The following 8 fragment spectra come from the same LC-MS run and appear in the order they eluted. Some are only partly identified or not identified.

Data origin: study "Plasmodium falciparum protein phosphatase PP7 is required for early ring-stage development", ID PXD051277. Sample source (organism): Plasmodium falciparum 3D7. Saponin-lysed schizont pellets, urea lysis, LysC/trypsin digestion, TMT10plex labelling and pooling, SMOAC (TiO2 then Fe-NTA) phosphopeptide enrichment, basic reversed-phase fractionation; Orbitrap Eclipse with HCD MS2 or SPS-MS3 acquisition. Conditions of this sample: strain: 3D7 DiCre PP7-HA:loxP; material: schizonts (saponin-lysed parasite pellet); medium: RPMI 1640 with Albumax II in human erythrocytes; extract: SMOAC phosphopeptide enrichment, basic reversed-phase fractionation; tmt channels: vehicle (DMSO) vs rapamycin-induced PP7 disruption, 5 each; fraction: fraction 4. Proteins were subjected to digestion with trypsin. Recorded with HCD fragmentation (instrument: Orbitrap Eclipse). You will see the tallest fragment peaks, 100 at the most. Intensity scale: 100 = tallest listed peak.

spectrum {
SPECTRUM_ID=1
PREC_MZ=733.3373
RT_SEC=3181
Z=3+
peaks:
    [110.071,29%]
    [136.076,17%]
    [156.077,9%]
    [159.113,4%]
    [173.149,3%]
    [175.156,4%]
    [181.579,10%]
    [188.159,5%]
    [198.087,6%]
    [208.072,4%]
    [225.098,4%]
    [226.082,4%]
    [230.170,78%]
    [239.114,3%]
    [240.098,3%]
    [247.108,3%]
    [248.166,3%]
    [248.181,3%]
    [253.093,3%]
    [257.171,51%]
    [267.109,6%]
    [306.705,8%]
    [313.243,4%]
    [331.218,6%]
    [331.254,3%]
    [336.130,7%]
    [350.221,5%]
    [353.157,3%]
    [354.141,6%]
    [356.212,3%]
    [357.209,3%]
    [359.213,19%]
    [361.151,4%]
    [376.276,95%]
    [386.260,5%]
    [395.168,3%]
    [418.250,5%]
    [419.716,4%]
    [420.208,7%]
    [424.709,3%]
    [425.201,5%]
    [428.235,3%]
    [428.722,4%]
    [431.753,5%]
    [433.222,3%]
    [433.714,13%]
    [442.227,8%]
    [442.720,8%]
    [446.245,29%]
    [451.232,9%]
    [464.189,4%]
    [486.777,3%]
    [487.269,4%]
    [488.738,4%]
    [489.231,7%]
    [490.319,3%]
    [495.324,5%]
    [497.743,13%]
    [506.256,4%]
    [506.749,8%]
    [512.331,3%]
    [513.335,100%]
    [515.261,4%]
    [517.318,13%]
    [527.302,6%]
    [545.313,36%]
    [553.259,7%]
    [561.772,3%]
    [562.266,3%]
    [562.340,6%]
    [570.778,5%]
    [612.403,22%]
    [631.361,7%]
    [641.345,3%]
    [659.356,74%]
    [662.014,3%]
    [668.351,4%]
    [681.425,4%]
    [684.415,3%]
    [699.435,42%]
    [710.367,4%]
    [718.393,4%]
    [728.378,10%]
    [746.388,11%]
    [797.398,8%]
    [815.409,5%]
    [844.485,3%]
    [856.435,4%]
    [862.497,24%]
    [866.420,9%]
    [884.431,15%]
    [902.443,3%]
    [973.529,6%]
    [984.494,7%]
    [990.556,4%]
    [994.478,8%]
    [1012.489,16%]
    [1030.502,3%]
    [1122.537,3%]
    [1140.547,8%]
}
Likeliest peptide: [TMT6plex]-ESVNSS[Phospho]S[Phospho]QQYSVHK[TMT6plex] (prob. 0.95)
PTMs: a TMT 6/10/11-plex tag on the N-terminus, phosphorylation on S6, phosphorylation on S7 and a TMT 6/10/11-plex tag on K14
Molecular formula: C81[13C]8H144N22[15N]2O36P2
Species: Plasmodium falciparum
Matched peaks: 110.071 H immonium, 136.076 Y immonium, 230.170 cleaved tag, 257.171 y2++, 306.705 y3++, 331.218 a1+, 350.221 y4++, 359.213 b1+, 376.276 y1+, 418.250 a2+, 428.235 b2-H2O+, 431.753 y5++, 446.245 b2+, 486.777 y6-H2O++, 487.269 y6-NH3++, 495.324 y2-H2O+, 513.335 y2+, 517.318 a3+, 527.302 b3-H2O+, 545.313 b3+, 612.403 y3+, 631.361 a4+, 641.345 b4-H2O+, 659.356 b4+, 681.425 y4-H2O+, 699.435 y4+, 718.393 a5+, 728.378 b5-H2O+, 746.388 b5+, 815.409 b6-H3PO4+, 844.485 y5-H2O+, 862.497 y5+, 973.529 y6-NH3+, 990.556 y6+

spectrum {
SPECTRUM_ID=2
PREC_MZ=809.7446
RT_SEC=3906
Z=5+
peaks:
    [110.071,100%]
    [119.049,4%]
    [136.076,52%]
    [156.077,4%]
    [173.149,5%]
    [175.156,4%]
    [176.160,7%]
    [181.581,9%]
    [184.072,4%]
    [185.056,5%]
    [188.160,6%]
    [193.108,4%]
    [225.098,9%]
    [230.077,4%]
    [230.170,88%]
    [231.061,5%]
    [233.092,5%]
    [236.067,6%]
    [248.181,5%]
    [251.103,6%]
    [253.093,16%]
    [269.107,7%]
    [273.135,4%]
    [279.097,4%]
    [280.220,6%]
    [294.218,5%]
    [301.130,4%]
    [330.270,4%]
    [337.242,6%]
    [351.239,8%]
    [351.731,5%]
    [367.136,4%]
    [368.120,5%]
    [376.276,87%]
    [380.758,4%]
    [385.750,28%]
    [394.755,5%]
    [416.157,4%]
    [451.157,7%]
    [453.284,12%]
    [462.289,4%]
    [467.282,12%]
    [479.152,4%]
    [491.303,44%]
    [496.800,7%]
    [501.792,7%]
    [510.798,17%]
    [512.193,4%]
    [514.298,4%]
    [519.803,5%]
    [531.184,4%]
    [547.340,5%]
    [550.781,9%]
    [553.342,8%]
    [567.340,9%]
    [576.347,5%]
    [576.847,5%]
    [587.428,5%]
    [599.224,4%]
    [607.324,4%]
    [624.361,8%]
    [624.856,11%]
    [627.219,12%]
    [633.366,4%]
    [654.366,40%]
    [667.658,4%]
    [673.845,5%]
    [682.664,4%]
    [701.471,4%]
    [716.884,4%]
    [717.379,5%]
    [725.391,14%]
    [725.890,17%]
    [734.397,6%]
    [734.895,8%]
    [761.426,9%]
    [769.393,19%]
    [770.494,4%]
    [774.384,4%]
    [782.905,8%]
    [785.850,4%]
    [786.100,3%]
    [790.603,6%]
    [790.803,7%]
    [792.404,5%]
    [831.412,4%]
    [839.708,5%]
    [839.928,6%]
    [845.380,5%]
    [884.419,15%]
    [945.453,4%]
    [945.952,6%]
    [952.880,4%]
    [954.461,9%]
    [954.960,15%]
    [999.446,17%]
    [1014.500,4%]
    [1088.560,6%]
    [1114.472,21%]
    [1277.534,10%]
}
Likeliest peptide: [TMT6plex]-K[TMT6plex]NS[Phospho]YSLNSDNNNDHMQDDHYDDDDYDK[TMT6plex] (prob. 0.95)
PTMs: a TMT 6/10/11-plex tag on the N-terminus, a TMT 6/10/11-plex tag on K1, phosphorylation on S3 and a TMT 6/10/11-plex tag on K27
Molecular formula: C156[13C]12H246N42[15N]3O67PS
Species: Plasmodium falciparum
Matched peaks: 110.071 H immonium, 136.076 Y immonium, 225.098 int DH-CO, 230.077 int DN, 230.170 cleaved tag, 231.061 int DD, 233.092 int YS-H2O, 251.103 int YS, 253.093 int DH, 269.107 int HM, 273.135 int HY-CO, 279.097 int YD, 294.218 b1++, 301.130 int HY, 351.239 b2++, 367.136 int NDH, 368.120 int DDH, 376.276 y1+, 385.750 b3-H3PO4++, 416.157 int DHY, 467.282 b4-H3PO4++, 491.303 y2+, 510.798 b5-H3PO4++, 512.193 int DHMQ, 531.184 int S[Phospho]YSL, 550.781 b5-H2O++, 567.340 b6-H3PO4++, 587.428 b1+, 607.324 b6-H2O++, 624.361 b7-H3PO4++, 654.366 y3+, 701.471 b2+, 725.391 b9-H3PO4++, 725.890 b9-H3PO4++ iso1, 769.393 y4+, 770.494 b3-H3PO4+, 774.384 b9++, 884.419 y5+, 999.446 y6+, 1014.500 b4-NH3+, 1114.472 y7+, 1277.534 y8+

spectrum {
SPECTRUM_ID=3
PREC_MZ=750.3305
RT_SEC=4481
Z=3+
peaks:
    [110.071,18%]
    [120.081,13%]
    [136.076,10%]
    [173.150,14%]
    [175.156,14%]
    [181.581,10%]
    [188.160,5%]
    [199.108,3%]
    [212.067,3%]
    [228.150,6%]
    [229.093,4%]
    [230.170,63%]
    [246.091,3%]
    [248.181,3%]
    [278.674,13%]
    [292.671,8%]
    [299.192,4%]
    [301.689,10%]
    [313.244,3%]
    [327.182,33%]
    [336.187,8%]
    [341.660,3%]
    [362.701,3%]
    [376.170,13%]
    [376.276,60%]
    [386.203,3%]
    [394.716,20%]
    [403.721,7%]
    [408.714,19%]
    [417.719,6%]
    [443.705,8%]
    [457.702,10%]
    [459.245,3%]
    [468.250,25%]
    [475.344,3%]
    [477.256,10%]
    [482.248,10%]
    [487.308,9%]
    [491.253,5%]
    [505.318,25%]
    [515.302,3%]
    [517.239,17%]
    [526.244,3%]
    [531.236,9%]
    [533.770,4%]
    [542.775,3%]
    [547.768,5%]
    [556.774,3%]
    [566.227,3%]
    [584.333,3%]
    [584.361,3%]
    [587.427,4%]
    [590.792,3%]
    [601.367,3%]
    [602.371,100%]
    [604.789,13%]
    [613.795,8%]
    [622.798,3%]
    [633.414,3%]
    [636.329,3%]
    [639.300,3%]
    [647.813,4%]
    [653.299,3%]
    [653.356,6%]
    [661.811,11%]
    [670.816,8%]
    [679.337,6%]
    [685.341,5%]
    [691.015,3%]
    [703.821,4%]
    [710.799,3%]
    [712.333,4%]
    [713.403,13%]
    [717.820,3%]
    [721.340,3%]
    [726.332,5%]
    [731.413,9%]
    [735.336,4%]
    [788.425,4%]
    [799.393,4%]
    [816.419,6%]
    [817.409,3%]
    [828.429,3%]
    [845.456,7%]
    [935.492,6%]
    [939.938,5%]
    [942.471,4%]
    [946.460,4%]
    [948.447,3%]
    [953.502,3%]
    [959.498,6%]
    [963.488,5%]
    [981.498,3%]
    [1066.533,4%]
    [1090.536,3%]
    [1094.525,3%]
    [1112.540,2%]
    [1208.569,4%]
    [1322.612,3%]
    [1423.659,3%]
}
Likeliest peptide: [TMT6plex]-S[Phospho]RES[Phospho]YFMNNEPEK[TMT6plex] (prob. 0.65) or [TMT6plex]-S[Phospho]RESY[Phospho]FMNNEPEK[TMT6plex] (prob. 0.30)
The site of the modification is ambiguous.
Species: Plasmodium falciparum
Matched peaks, taking the likeliest candidate: 120.081 F immonium, 136.076 Y immonium, 228.150 b2-H3PO4++, 230.170 cleaved tag, 292.671 b3-H3PO4++, 301.689 y3++, 341.660 b3++, 376.170 b4-H3PO4++, 376.276 y1+, 457.702 b5-H3PO4++, 487.308 y2-H2O+, 505.318 y2+, 531.236 b6-H3PO4++, 584.333 b3-H3PO4+, 584.361 y3-H2O+, 602.371 y3+, 710.799 b9-H3PO4++, 713.403 y4-H2O+, 731.413 y4+, 828.429 y5-NH3+, 845.456 y5+, 942.471 y6-NH3+, 959.498 y6+, 1090.536 y7+

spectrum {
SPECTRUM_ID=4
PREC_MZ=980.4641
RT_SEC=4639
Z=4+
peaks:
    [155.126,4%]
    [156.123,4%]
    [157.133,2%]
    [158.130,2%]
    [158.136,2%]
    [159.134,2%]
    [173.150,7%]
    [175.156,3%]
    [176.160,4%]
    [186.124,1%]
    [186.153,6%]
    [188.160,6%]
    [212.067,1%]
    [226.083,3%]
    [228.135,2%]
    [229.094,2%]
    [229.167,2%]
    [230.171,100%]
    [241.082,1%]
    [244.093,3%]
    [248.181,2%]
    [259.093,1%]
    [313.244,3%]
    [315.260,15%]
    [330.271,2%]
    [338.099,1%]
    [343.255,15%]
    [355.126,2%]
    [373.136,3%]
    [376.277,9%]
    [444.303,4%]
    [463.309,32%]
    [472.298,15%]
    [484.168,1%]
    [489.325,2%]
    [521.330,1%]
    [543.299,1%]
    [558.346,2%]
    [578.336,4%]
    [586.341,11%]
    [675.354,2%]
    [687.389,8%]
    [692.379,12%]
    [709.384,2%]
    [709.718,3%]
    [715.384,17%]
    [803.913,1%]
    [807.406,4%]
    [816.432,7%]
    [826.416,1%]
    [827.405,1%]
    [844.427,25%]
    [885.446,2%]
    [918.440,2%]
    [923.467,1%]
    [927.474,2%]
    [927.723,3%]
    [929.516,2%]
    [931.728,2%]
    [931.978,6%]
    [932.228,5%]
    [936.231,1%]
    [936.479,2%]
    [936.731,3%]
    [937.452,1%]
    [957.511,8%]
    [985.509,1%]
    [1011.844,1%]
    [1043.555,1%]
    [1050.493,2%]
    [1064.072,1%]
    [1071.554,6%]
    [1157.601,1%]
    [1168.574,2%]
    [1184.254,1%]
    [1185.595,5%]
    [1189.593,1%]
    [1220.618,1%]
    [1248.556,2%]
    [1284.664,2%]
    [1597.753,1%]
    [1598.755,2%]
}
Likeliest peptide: [TMT6plex]-IENEELNNVES[Phospho]DK[TMT6plex]YK[TMT6plex]S[Phospho]ENEDNDSK[TMT6plex] (prob. 0.70) or [TMT6plex]-IENEELNNVES[Phospho]DK[TMT6plex]Y[Phospho]K[TMT6plex]SENEDNDSK[TMT6plex] (prob. 0.15) or [TMT6plex]-IENEELNNVESDK[TMT6plex]Y[Phospho]K[TMT6plex]S[Phospho]ENEDNDSK[TMT6plex] (prob. 0.15)
The site of the modification is ambiguous.
Matched peaks, taking the likeliest candidate: 226.083 int EN-H2O, 228.135 int LN, 229.094 int NN, 230.171 cleaved tag, 241.082 int EE-H2O, 244.093 int EN, 259.093 int EE, 315.260 a1+, 343.255 b1+, 355.126 int ENE-H2O, 373.136 int ENE, 376.277 y1+, 444.303 a2+, 463.309 y2+, 472.298 b2+, 521.330 int K[TMT6plex]Y, 558.346 a3+, 578.336 y3+, 586.341 b3+, 675.354 y4-NH3+, 687.389 a4+, 692.379 y4+, 715.384 b4+, 807.406 y5+, 816.432 a5+, 826.416 b5-H2O+, 827.405 b5-NH3+, 844.427 b5+, 918.440 y6-H2O+, 929.516 a6+, 957.511 b6+, 1043.555 a7+, 1050.493 y7+, 1071.554 b7+, 1157.601 a8+, 1168.574 b8-NH3+, 1185.595 b8+, 1248.556 y9-H3PO4+, 1284.664 b9+, 1597.753 b12-H3PO4+, 1598.755 b12-H3PO4+ iso1

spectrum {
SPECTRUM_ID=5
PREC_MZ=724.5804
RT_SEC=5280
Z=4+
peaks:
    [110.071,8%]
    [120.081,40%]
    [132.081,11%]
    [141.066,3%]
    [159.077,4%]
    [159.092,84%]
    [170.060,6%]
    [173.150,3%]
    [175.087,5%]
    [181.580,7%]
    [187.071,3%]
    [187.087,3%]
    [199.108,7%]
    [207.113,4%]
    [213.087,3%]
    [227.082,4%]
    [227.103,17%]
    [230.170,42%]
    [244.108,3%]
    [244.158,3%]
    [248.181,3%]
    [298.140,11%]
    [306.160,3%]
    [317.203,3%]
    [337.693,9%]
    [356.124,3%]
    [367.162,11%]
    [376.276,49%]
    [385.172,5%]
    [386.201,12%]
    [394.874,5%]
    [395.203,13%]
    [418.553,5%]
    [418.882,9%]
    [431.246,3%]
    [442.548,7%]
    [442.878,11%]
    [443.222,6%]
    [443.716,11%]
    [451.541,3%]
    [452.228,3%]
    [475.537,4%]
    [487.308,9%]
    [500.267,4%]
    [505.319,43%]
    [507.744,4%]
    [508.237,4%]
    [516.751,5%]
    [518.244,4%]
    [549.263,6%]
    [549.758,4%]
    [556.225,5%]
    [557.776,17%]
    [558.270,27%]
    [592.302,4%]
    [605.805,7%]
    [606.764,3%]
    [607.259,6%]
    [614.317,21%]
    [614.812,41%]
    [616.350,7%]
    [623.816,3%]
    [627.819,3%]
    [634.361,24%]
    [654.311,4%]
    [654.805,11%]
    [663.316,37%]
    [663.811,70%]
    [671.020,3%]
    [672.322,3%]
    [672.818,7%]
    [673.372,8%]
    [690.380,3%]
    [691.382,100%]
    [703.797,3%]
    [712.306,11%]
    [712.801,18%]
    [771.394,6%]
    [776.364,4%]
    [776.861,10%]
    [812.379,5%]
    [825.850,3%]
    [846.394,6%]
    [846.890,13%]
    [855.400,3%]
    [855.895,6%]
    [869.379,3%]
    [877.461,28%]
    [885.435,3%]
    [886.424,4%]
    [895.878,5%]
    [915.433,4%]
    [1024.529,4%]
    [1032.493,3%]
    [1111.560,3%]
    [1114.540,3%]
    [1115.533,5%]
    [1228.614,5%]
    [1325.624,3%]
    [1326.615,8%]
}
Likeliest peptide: [TMT6plex]-SNSRNDEM[Oxidation]LDPEAS[Phospho]FWGEEK[TMT6plex] (prob. 0.95)
PTMs: a TMT 6/10/11-plex tag on the N-terminus, oxidation on M8, phosphorylation on S14 and a TMT 6/10/11-plex tag on K20
Molecular formula: C114[13C]8H186N29[15N]2O46PS
Species: Plasmodium falciparum
Matched peaks: 120.081 F immonium, 159.077 int GE-CO, 159.092 W immonium, 187.071 int GE, 199.108 int PE-CO, 213.087 int DP, 227.103 int PE, 230.170 cleaved tag, 244.108 int WG, 244.158 y2-H2O++, 298.140 int PEA, 317.203 b1+, 337.693 b4++, 376.276 y1+, 386.201 b5-NH3++, 431.246 b2+, 443.222 b6-H2O++, 443.716 b6-NH3++, 452.228 b6++, 487.308 y2-H2O+, 500.267 b3-H2O+, 505.319 y2+, 507.744 b7-H2O++, 508.237 b7-NH3++, 516.751 b7++, 616.350 y3-H2O+, 634.361 y3+, 673.372 y4-H2O+, 691.382 y4+, 771.394 b5-NH3+, 877.461 y5+, 885.435 b6-H2O+, 886.424 b6-NH3+, 1024.529 y6+, 1032.493 b7+, 1115.533 b8-CH4SO+, 1228.614 b9-CH4SO+

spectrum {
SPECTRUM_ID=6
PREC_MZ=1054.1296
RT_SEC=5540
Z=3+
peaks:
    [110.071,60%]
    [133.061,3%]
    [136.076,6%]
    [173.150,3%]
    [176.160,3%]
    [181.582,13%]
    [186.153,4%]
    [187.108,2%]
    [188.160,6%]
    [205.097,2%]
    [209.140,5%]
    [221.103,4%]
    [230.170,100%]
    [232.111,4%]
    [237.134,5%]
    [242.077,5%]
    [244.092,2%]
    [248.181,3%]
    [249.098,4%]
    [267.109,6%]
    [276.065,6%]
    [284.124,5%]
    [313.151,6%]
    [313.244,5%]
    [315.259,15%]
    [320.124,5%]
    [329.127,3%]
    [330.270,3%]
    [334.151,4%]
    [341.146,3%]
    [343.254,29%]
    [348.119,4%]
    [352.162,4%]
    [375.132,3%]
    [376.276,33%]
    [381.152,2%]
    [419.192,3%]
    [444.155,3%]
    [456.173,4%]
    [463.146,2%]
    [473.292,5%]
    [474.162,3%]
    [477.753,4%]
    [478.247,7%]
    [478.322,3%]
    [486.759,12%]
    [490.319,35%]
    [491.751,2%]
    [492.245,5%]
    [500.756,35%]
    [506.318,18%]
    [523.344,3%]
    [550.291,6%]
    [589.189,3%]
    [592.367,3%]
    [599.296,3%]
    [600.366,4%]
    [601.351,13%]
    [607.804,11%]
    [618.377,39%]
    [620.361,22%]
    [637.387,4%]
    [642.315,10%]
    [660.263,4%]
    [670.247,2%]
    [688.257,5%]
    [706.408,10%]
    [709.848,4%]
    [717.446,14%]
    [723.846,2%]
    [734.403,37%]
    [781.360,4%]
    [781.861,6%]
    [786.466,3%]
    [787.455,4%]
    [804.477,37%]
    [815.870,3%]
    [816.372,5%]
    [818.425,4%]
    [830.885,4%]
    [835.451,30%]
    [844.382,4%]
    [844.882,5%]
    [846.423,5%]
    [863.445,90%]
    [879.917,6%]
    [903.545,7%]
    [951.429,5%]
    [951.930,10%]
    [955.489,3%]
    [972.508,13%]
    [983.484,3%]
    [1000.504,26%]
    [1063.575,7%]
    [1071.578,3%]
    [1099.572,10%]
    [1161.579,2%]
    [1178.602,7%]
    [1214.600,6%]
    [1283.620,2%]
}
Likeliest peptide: [TMT6plex]-LYNNEHVDS[Phospho]YDS[Phospho]GVDC[Carbamidomethyl]VSVQNK[TMT6plex] (prob. 0.98)
PTMs: a TMT 6/10/11-plex tag on the N-terminus, phosphorylation on S9, phosphorylation on S12, carbamidomethylation on C16 and a TMT 6/10/11-plex tag on K22
Molecular formula: C122[13C]8H202N32[15N]2O51P2S
Species: Plasmodium falciparum
Matched peaks: 110.071 H immonium, 136.076 Y immonium, 187.108 int VS, 209.140 int HV-CO, 230.170 cleaved tag, 237.134 int HV, 244.092 int NE, 249.098 int EH-H2O, 267.109 int EH, 276.065 int DC[Carbamidomethyl], 315.259 a1+, 343.254 b1+, 352.162 int HVD, 375.132 int VDC[Carbamidomethyl], 376.276 y1+, 381.152 int NEH, 473.292 y2-NH3+, 478.322 a2+, 490.319 y2+, 491.751 b6-H2O++, 492.245 b6-NH3++, 500.756 b6++, 506.318 b2+, 550.291 b7++, 592.367 a3+, 599.296 b8-NH3++, 600.366 y3-H2O+, 601.351 y3-NH3+, 607.804 b8++, 618.377 y3+, 620.361 b3+, 642.315 b9-H3PO4++, 706.408 a4+, 717.446 y4+, 723.846 b10-H3PO4++, 734.403 b4+, 781.360 b11-H3PO4++, 781.861 b11-H3PO4++ iso1, 786.466 y5-H2O+, 787.455 y5-NH3+, 804.477 y5+, 835.451 a5+, 846.423 b5-NH3+, 863.445 b5+, 903.545 y6+, 972.508 a6+, 983.484 b6-NH3+, 1000.504 b6+, 1063.575 y7+, 1071.578 a7+, 1099.572 b7+, 1161.579 y8-NH3+, 1178.602 y8+, 1214.600 b8+, 1283.620 b9-H3PO4+

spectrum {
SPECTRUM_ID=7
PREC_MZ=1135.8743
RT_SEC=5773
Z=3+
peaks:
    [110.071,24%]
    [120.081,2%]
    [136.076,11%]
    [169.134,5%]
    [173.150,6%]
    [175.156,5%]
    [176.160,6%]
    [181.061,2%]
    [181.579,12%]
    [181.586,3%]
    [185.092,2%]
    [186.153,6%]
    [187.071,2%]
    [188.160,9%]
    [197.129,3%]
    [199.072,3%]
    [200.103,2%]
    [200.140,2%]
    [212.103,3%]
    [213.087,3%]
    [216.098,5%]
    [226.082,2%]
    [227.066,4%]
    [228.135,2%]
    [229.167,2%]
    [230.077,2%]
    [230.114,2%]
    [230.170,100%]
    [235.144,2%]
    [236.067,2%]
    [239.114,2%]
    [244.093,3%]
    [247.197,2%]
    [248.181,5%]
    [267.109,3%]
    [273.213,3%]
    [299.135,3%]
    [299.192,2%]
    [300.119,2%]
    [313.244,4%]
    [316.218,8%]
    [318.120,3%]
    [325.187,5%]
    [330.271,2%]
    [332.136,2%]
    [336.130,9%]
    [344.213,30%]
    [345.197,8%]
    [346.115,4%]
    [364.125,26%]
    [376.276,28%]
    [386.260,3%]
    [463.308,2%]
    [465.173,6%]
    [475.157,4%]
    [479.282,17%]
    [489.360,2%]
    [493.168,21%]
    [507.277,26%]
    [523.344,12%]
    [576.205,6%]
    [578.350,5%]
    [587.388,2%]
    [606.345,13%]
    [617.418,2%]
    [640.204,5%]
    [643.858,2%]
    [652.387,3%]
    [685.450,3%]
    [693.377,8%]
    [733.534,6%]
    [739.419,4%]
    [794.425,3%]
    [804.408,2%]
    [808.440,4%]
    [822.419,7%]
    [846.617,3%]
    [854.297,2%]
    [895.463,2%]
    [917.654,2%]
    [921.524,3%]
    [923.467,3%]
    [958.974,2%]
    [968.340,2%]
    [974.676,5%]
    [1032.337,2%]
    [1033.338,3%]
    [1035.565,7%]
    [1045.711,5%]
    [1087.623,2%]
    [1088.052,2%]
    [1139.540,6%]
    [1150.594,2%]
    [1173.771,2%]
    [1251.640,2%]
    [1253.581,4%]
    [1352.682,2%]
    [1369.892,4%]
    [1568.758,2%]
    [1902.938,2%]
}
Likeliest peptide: [Acetyl]-S[Phospho]DHEM[Oxidation]YDNIDAGASQTYPVQAGAIK[TMT6plex]K[TMT6plex] (prob. 0.95)
PTMs: acetylation on the N-terminus, phosphorylation on S1, oxidation on M5, a TMT 6/10/11-plex tag on K25 and a TMT 6/10/11-plex tag on K26
Molecular formula: C138[13C]8H228N35[15N]2O52PS
Species: Plasmodium falciparum
Matched peaks: 110.071 H immonium, 136.076 Y immonium, 200.103 int AGA, 216.098 int GAS, 227.066 b2-H3PO4+, 230.170 cleaved tag, 244.093 int DAG, 325.187 int PVQ, 364.125 b3-H3PO4+, 376.276 y1+, 493.168 b4-H3PO4+, 587.388 y7++, 640.204 b5-H3PO4+, 685.450 y9++, 733.534 y2+, 846.617 y3+, 917.654 y4+, 974.676 y5+, 1032.337 b8-H3PO4+, 1033.338 b8-H3PO4+ iso1, 1045.711 y6+, 1173.771 y7+, 1369.892 y9+

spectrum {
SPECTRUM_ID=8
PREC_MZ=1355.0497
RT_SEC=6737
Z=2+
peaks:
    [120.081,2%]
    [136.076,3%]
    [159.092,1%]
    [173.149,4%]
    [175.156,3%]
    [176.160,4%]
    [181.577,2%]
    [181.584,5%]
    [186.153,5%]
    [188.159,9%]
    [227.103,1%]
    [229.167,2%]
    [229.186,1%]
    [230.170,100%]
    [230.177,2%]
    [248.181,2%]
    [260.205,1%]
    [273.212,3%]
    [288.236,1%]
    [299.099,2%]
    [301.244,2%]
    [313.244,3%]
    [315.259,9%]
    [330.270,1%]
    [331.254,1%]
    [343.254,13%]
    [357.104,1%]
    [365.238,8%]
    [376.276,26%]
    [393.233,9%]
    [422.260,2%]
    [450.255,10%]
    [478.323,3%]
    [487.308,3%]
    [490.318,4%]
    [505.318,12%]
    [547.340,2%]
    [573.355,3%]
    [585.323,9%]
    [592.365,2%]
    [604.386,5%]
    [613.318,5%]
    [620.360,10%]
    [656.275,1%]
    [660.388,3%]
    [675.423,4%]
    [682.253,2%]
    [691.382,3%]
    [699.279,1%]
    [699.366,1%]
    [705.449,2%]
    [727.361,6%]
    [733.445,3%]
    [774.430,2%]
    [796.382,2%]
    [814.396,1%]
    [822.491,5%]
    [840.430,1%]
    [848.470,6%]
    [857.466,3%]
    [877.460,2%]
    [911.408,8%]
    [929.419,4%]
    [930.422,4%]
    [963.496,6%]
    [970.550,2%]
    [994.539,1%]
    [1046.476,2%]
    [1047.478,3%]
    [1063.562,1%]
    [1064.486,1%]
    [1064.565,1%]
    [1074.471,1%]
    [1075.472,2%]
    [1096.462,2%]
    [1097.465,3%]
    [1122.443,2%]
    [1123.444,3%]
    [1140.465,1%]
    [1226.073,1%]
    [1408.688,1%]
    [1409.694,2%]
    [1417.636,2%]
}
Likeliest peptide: [TMT6plex]-YGYNSDY[Phospho]M[Oxidation]NDS[Phospho]GDFAVEK[TMT6plex] (prob. 0.75) or [TMT6plex]-YGYNS[Phospho]DYM[Oxidation]NDS[Phospho]GDFAVEK[TMT6plex] (prob. 0.20)
The site of the modification is ambiguous.
Species: Plasmodium falciparum
Matched peaks, taking the likeliest candidate: 120.081 F immonium, 136.076 Y immonium, 230.170 cleaved tag, 365.238 a1+, 376.276 y1+, 393.233 b1+, 422.260 a2+, 450.255 b2+, 487.308 y2-H2O+, 505.318 y2+, 585.323 a3+, 604.386 y3+, 613.318 b3+, 675.423 y4+, 699.366 a4+, 727.361 b4+, 796.382 b5-H2O+, 814.396 b5+, 822.491 y5+, 911.408 b6-H2O+, 929.419 b6+, 930.422 b6+ iso1, 994.539 y7+, 1063.562 y8-H3PO4+, 1064.565 y8-H3PO4+ iso1